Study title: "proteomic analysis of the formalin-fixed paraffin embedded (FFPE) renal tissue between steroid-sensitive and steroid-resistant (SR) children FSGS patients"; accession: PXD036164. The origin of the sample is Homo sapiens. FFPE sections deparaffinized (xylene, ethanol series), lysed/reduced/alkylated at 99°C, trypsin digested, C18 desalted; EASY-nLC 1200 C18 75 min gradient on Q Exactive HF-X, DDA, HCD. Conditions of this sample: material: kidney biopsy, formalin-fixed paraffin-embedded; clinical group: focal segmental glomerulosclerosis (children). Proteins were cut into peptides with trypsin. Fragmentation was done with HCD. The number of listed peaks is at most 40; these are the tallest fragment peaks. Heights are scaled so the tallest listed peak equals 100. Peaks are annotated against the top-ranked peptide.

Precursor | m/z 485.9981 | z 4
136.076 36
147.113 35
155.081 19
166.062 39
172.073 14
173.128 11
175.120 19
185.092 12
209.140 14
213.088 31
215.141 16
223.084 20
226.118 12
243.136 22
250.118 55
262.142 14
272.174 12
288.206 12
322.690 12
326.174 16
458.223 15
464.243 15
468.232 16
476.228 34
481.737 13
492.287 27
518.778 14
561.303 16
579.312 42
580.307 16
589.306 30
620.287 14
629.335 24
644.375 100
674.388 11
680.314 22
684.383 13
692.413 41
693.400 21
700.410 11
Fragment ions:
y1: 147.113
y2: 262.142
y4: 464.243
y6: 680.314
y11++: 620.287
b1: 166.062
b2: 223.084
b5: 476.228
b6: 589.306
b7-H2O: 684.383
parent-NH3++++: 481.737
Proposed sequence: [+27.9949]-HGPVGLLHVDAHTDTTDK
Probability: 85%
Chemical formula: C83H129N25O29
Calculated monoisotopic mass: 1939.9388 Da
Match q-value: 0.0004
Measured neutral mass: 1939.963 Da
Residues the ladder does not order: P3-G5, H8-H12, T13-D14